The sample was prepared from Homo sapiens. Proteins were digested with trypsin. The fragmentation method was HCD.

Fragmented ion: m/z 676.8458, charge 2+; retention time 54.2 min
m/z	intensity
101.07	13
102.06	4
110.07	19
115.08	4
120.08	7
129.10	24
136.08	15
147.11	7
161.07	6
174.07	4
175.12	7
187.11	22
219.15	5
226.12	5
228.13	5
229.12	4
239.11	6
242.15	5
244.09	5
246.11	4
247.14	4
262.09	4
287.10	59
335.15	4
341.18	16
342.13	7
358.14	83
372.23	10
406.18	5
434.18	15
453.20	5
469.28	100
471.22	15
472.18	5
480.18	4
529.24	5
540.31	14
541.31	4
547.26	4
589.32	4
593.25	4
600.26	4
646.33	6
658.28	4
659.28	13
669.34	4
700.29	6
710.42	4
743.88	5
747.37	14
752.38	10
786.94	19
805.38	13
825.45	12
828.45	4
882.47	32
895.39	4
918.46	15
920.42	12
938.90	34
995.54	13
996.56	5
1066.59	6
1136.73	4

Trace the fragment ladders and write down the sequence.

With a charge of 2+, the precursor at m/z 676.8458 amounts to 1351.677 Da as a neutral molecule.

In the y series, reading runs from the C-terminus and begins at water plus a proton (19.018):
y1 147.11: +128.09 = K
y3 372.23: +225.12 = a gap, perhaps P + Q
y4 469.28: +97.05 = P
y5 540.31: +71.03 = A
y7 710.42: +170.11 = a gap, perhaps A + V, or G + L/I
y8 825.45: +115.03 = D
y9 882.47: +57.02 = G
y11 1066.59: +184.12 = a gap, perhaps A + L/I
From the final y ion to the full peptide (MH+): 286.09 = residues left unassigned

b ladder from the N-terminus, baseline proton = 1.007:
b? 287.10: +286.09 = residues left unassigned
b? 358.14: +71.04 = A
b? 471.22: +113.08 = L/I
b? 700.29: +229.07 = a gap, perhaps D + N

Across the two ladders, b 700.29 to the complement of y 710.42: 57.02 = G
Across the two ladders, b 700.29 to the complement of y 540.31: 113.09 = L/I

From these steps alone: (286.09 Da)ALGDGLAP(225.12 Da)K. L = Leu or Ile.

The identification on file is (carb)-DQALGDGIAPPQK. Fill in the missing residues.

(carb)-DQ accounts for the 286.09 gap (calc. 286.091).
PQ accounts for the 225.12 gap (calc. 225.111).
Total: 1351.673 Da calculated, 1351.677 Da from the precursor.

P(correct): 0.99
Peak identities: immonium Q = 101.07 | y1-18 = 129.10 | y1 = 147.11 | int PQ = 226.12 | int ALG = 242.15 | b2 = 287.10 | b3 = 358.14 | y3 = 372.23 | y4 = 469.28 | b4 = 471.22 | y5 = 540.31 | y12-17^2+ = 589.32 | b7 = 700.29 | y7 = 710.42 | y8 = 825.45 | y9 = 882.47 | y11 = 1066.59